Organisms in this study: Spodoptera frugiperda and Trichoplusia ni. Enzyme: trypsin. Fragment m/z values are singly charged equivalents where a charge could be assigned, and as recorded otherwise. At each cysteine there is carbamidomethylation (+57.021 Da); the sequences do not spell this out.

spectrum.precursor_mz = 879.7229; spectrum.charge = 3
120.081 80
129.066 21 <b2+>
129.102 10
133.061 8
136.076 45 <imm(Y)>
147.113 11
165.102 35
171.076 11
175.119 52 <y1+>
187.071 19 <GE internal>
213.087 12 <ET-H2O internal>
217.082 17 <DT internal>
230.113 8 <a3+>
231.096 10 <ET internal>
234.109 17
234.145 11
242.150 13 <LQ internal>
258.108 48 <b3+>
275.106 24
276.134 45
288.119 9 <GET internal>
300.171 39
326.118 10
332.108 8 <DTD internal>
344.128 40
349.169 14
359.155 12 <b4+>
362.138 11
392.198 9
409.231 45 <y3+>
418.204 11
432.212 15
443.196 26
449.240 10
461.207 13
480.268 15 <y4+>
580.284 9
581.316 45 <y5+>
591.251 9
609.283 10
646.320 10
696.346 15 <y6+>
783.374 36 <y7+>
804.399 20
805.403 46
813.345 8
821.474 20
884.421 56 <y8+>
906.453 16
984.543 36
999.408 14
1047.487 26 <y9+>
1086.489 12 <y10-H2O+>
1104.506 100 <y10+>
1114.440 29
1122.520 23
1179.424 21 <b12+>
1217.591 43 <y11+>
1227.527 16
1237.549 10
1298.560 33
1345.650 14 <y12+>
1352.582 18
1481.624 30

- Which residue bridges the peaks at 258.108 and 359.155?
  Gap of 101.047 observed, consistent with residue mass 101.048 for threonine (T).

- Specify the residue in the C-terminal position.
  Arginine (R)

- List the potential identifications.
  AGETSGEDTDTDLQLGYTSDTAPHR
Estimated confidence: confident, 99%
Alternative assignments: none close